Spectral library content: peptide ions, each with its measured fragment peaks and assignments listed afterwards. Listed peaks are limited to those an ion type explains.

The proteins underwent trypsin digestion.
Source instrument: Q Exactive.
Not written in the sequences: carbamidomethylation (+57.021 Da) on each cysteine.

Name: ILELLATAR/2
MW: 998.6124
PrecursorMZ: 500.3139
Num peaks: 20
74.061 3 T immonium
84.045 2 E-H2O immonium
86.097 100 L/I immonium
102.056 4 E immonium
175.120 11 y1
199.182 55 a2
215.141 6 int. LE-CO
227.177 26 b2
243.135 9 int. LE
246.158 3 y2
338.210 2 b3-H2O
347.206 5 y3
356.221 13 b3
418.244 21 y4
469.304 2 b4
531.328 23 y5
644.414 23 y6
755.439 3 y7-H2O
773.456 54 y7
886.545 13 y8
Confidence: very high

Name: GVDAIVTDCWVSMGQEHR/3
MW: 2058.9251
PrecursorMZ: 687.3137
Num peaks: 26
157.098 33 b2
159.092 7 W immonium
173.129 4 int. VT-CO
175.119 27 y1
185.165 6 int. IV-CO
187.071 4 int. DA
201.125 6 int. VT
213.160 7 int. IV
272.125 64 b3
286.143 6 int. VDA
300.156 19 int. DAI
312.180 14 y2
315.168 13 a4
343.164 34 b4
377.115 7 int. TDC
399.226 5 int. VDAI
626.303 34 y5
645.279 5 y10²⁺
753.324 26 y12²⁺
757.344 19 y6
802.849 27 y13²⁺
844.377 100 y7
943.441 48 y8
1129.526 23 y9
1404.586 19 y11
1505.624 16 y12
Confidence: very high